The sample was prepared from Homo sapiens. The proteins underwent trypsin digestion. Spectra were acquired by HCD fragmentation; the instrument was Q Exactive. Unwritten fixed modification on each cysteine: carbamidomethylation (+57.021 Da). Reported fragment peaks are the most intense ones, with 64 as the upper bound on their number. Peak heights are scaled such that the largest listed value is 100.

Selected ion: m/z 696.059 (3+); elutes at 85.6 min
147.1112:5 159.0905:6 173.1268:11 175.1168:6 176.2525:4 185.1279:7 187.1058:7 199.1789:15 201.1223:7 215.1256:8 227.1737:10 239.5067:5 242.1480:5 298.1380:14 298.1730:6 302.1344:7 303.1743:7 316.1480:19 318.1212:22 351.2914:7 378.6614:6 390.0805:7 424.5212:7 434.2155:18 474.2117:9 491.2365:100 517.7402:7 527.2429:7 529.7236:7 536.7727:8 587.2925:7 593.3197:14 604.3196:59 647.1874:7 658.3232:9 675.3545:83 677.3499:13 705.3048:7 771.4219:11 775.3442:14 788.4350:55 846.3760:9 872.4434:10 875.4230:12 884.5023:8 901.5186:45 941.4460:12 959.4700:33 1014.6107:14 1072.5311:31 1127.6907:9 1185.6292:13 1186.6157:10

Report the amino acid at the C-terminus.
Residue: arginine (R).

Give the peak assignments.
* 491.2365 = y4
* 675.3545 = y6
* 604.3196 = y5
* 788.4350 = y7
* 901.5186 = y8
* 959.4700 = b10
* 1072.5311 = b11
* 318.1212 = y2-NH3
* 316.1480 = b3
* 434.2155 = y3
* 199.1789 = LI-CO internal
* 298.1380 = b3-H2O
* 1014.6107 = y9
* 775.3442 = b8
* 1185.6292 = b12
* 941.4460 = b10-H2O
* 771.4219 = y7-NH3
* 173.1268 = a2
* 227.1737 = LI internal
* 1127.6907 = y10
* 658.3232 = y6-NH3
* 474.2117 = y4-NH3
* 884.5023 = y8-NH3
* 187.1058 = VS internal
* 587.2925 = y5-NH3
* 201.1223 = b2
* 185.1279 = LA internal
* 302.1344 = SDV internal
* 175.1168 = y1
* 242.1480 = ALG internal

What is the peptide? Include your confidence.
LSDVSSGELALIILALGVCR [firm]

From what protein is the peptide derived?
Transcobalamin-1 (TCN1, P20061), residues 87 to 106.

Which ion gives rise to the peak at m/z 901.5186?
m/z 901.5186 is identified as y8, representing the last 8 residues (ILALGVCR), charge 1+.